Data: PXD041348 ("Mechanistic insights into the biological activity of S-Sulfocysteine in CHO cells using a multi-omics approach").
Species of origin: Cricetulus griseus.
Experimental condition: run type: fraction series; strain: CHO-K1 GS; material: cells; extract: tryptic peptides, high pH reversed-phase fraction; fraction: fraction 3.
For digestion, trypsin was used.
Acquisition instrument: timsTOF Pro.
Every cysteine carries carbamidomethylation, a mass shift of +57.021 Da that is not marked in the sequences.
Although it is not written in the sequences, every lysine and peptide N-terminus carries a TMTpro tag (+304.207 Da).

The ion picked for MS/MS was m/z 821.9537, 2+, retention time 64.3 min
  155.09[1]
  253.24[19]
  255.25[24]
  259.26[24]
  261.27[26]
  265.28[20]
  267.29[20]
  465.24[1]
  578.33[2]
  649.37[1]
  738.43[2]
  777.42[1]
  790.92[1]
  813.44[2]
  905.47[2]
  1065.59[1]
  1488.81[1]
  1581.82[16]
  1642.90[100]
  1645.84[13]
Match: CIAQQASEK
Probability correct: 90%
Monoisotopic mass: 1641.9005 Da
Precursor mass error: -4.7 ppm
Cleavages seen: 5 of 8
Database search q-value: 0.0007
Annotated peaks:
1642.90	prec
813.44	prec-NH3++
738.43	y4
578.33	b2
905.47	b5
465.24	b1
649.37	b3
1065.59	y7
777.42	b4